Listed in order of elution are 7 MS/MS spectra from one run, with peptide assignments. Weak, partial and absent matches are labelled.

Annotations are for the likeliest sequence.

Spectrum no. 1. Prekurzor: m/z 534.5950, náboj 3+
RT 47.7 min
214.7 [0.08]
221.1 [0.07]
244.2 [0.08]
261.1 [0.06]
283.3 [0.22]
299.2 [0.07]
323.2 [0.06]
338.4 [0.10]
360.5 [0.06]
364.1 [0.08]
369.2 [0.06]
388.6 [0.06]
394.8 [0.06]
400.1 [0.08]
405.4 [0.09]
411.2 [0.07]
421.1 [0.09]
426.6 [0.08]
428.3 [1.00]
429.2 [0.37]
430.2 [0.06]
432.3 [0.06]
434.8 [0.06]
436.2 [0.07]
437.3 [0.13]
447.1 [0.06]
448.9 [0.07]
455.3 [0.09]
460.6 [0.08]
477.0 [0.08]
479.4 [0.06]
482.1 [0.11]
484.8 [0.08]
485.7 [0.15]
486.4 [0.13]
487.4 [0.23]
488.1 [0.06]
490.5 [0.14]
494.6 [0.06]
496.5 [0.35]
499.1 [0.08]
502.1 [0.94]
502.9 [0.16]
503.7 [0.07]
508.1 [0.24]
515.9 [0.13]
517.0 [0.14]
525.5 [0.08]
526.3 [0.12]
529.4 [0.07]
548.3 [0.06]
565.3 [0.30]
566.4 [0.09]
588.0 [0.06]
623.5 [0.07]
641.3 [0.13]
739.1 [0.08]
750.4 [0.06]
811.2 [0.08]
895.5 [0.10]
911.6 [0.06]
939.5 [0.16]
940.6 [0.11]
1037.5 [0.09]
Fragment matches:
  428.3 y4
  214.7 y4++
  565.3 y5 +H
  283.3 y5++
  750.4 y7 +GQ
  432.3 y8++ +L
  460.6 y9++ +G
  525.5 y10++ +E
  739.1 b6
  426.6 b7++ +L
  1037.5 b9 +GQ
  411.2 y4-NH3
  548.3 y5-NH3
  369.2 b3-NH3
  641.3 b6-H3PO4
  939.5 b9-H3PO4
  455.3 b8++ or b4-H3PO4
  502.1 prec-H3PO4+++
  429.2 y4 13C
  566.4 y5 13C
  940.6 b9-H3PO4 13C
Leading candidate: RQTS[Phospho]EGLGQHPVGR
Estimated probability: 65%
Competing matches: RQT[Phospho]SEGLGQHPVGR, probability 30%

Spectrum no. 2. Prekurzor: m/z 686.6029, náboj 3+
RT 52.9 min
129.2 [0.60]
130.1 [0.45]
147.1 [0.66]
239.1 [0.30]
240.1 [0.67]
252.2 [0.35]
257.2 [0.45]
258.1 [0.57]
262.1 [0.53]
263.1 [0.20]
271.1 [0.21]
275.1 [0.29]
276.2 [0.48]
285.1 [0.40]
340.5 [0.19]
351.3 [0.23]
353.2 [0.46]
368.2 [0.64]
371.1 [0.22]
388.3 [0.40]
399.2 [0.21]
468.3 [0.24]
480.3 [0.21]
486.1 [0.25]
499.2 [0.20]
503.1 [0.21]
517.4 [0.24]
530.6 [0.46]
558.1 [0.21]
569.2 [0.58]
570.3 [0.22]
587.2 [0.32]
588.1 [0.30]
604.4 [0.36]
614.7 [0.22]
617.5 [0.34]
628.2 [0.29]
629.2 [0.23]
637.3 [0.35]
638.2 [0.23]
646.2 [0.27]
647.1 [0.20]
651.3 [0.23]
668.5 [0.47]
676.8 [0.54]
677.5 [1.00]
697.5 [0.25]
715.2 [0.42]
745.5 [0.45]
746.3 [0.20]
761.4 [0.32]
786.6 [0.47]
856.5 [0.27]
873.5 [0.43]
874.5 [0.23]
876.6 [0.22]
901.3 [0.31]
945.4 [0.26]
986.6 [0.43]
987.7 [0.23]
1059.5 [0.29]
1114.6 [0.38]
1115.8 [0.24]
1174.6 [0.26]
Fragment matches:
  147.1 y1 +K
  275.1 y2 +Q
  388.3 y3 +L
  517.4 y4 +E
  646.2 y5 +E
  761.4 y6 +D
  876.6 y7 +D
  252.2 b2 +HN
  399.2 b3 +M[Oxidation]
  486.1 b4 +S
  587.2 b5 +T
  715.2 b6 +Q
  901.3 b8 +AD
  129.2 y1-H2O
  257.2 y2-H2O
  945.4 y8-H3PO4
  1059.5 y9-H3PO4
  1174.6 y10-H3PO4
  569.2 b5-H2O
  371.1 a3 or y3-NH3
  499.2 y4-H2O or b9-H2O++
  570.3 b5-H2O 13C
Leading candidate: HNM[Oxidation]STQADNS[Phospho]DDEELQK
Estimated probability: 99%

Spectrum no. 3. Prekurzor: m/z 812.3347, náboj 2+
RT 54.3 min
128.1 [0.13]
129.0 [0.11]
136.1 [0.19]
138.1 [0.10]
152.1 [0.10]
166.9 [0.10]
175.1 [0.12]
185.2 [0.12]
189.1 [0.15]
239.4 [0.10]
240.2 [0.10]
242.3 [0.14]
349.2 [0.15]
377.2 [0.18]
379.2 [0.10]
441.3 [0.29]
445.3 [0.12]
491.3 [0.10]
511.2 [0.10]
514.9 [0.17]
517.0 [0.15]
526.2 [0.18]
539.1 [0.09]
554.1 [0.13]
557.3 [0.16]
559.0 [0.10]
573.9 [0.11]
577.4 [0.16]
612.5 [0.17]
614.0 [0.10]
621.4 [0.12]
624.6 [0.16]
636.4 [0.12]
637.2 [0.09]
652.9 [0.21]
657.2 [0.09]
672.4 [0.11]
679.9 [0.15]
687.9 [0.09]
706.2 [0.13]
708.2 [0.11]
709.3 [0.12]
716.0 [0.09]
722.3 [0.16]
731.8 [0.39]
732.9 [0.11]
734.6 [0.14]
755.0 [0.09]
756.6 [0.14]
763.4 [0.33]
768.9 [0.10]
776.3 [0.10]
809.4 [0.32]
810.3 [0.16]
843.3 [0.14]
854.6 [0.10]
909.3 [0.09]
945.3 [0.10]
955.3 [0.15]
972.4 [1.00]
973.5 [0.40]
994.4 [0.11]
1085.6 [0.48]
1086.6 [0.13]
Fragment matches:
  175.1 y1 +R
  621.4 y6
  722.3 y7 +T
  809.4 y8 +S
  972.4 y9 +Y
  1085.6 y10 +I
  539.1 b4
  441.3 b4-H3PO4
  511.2 a4
  763.4 prec-H3PO4++
  136.1 imm Y
  810.3 y8 13C
  973.5 y9 13C
  1086.6 y10 13C
Leading candidate: S[Phospho]M[Oxidation]SHIYSTSNSASR
Estimated probability: 65%
Competing matches: SM[Oxidation]S[Phospho]HIYSTSNSASR, probability 25%

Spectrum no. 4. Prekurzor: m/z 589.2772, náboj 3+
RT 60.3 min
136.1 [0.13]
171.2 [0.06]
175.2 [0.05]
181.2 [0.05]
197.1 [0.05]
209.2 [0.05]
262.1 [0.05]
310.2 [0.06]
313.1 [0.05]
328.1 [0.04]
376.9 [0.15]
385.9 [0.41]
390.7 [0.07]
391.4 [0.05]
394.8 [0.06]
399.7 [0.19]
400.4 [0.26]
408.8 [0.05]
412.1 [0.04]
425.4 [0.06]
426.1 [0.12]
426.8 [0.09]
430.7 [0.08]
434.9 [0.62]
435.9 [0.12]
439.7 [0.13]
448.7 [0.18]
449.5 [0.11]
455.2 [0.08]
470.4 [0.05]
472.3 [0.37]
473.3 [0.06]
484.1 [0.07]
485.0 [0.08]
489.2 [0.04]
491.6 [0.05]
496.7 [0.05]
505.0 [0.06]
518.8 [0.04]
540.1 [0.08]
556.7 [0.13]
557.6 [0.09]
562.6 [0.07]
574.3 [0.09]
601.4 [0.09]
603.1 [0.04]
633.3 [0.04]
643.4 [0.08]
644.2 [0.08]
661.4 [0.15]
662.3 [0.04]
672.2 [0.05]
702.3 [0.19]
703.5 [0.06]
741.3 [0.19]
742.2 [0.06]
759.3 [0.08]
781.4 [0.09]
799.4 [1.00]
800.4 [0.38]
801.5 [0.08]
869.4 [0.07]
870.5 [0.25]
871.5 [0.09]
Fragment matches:
  175.2 y1 +R
  262.1 y2 +S
  472.3 y4 +PI
  601.4 y5 +E
  702.3 y6 +T
  799.4 y7 +P
  400.4 y7++
  870.5 y8 +A
  672.2 b5
  759.3 b6 +S
  448.7 b7++ +H
  455.2 y4-NH3
  781.4 y7-H2O
  313.1 b3-H3PO4
  661.4 b6-H3PO4
  741.3 b6-H2O
  439.7 b7-H2O++
  869.4 b8-H3PO4
  574.3 b5-H3PO4 or b10-H2O++
  556.7 prec-H3PO4+++
  473.3 y4 13C
  662.3 b6-H3PO4 13C
  703.5 y6 13C
  800.4 y7 13C
  871.5 y8 13C
Leading candidate: RS[Phospho]SFNSHAPTEPISR
Estimated probability: 55%
Competing matches: RSS[Phospho]FNSHAPTEPISR, probability 40%

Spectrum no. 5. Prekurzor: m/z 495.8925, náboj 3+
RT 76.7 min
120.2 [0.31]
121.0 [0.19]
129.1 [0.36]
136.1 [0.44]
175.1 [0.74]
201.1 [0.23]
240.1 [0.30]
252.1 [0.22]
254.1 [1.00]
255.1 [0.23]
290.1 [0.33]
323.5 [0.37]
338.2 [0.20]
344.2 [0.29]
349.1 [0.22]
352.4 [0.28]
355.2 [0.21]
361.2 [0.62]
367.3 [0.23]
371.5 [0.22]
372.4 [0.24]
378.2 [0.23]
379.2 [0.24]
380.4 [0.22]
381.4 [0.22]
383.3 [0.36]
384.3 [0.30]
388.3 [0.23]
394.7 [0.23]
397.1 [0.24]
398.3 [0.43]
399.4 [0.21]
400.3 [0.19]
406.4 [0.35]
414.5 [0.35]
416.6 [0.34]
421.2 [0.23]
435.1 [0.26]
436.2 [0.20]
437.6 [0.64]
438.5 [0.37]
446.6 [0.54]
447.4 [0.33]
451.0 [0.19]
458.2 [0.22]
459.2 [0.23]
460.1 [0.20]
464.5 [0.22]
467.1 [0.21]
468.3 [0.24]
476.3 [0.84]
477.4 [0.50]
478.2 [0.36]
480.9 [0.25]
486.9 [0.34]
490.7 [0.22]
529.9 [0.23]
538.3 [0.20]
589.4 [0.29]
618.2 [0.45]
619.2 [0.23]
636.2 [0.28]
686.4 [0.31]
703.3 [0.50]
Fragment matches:
  175.1 y1 +R
  290.1 y2 +D
  361.2 y3 +A
  703.3 y6 +NLD
  352.4 y6++
  254.1 b2 +RP
  421.2 b3 +S[Phospho]
  636.2 b5 +NT
  344.2 y3-NH3
  458.2 y4-H2O
  459.2 y4-NH3
  538.3 b5-H3PO4
  618.2 b5-H2O
  129.1 a1
  476.3 y4 or y8++
  120.2 imm F
Leading candidate: RPS[Phospho]NTFNLDADR
Estimated probability: 95%

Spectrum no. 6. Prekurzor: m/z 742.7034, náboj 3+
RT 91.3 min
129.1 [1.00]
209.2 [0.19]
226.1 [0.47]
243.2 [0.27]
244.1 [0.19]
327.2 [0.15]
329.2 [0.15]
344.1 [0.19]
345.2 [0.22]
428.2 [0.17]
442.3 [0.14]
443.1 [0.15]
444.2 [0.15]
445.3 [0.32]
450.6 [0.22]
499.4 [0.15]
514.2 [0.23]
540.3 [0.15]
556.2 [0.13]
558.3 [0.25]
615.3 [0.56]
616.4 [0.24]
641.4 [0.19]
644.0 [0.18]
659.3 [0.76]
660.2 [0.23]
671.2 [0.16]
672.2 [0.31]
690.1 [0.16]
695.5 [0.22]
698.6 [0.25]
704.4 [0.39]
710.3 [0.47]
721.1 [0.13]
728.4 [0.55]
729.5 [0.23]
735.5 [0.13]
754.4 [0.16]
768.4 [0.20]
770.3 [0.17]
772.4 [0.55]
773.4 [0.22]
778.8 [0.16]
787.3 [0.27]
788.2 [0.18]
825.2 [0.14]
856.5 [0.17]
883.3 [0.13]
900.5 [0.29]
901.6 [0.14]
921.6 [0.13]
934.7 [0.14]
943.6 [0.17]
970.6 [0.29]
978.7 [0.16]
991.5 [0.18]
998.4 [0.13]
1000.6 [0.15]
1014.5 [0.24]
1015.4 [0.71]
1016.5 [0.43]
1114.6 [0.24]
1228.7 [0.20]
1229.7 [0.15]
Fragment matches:
  443.1 y3 +TS[Phospho]R
  243.2 b2 +KN
  445.3 b4 +SD
  672.2 b6 +QV
  787.3 b7 +D
  900.5 b8 +L
  1015.4 b9 +D
  1114.6 b10 +V
  735.5 b13++ +NKL
  345.2 y3-H3PO4
  659.3 y6-H3PO4
  772.4 y7-H3PO4
  1000.6 y18-H3PO4++
  226.1 b2-NH3
  428.2 b4-NH3
  770.3 b7-NH3
  499.4 b9-H2O++
  998.4 y8 or b9-NH3
  1228.7 b11 or y11-H3PO4
  710.3 prec-H3PO4+++
  660.2 y6-H3PO4 13C
  773.4 y7-H3PO4 13C
  901.6 b8 13C
  1016.5 b9 13C
Leading candidate: KNSDQVDLDVNKLTNVTS[Phospho]R
Estimated probability: 90%
Competing matches: KNSDQVDLDVNKLTNVT[Phospho]SR, probability 5%

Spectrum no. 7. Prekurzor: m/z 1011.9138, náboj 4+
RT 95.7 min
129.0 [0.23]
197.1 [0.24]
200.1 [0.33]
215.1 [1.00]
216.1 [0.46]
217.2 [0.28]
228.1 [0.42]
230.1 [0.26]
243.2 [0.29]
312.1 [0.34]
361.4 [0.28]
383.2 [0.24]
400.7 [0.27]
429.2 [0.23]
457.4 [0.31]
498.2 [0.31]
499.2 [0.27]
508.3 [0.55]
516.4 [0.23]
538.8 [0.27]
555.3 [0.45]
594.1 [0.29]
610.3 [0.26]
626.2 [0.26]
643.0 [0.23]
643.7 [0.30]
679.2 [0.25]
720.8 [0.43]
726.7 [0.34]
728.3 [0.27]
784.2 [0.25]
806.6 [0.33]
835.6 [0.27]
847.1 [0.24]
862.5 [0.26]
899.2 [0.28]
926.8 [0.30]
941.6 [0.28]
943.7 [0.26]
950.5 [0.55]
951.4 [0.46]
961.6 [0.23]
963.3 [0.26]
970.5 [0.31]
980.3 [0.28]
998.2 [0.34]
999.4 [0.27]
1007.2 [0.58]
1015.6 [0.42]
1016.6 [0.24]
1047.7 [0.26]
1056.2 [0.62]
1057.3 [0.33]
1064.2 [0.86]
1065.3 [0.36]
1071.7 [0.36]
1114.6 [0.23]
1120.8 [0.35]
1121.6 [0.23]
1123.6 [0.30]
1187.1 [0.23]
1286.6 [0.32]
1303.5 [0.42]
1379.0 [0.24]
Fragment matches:
  361.4 y3 +LTK
  498.2 y4 +H
  555.3 y5 +G
  784.2 y7 +ND
  899.2 y8 +D
  1071.7 y10 +GD
  1056.2 y18++
  243.2 b2 +EL
  847.1 b8
  129.0 y1-H2O
  230.1 y2-H2O
  1303.5 y12-H3PO4
  720.8 y13-H3PO4++
  950.5 y17-H3PO4++
  312.1 b3-H2O
  383.2 b4-H2O
  1015.6 b19-H2O++
  215.1 a2
Leading candidate: ELSANDGC[Carbamidomethyl]LNTDSDTNININDDDHYS[Phospho]GDDNDGHLTK
Estimated probability: 90%

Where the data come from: This sample is of Saccharomyces cerevisiae origin. The digest was prepared with trypsin. Mass spectrometer used: Orbitrap Fusion Lumos. MS2 resolution: low (0.5 m/z tolerance).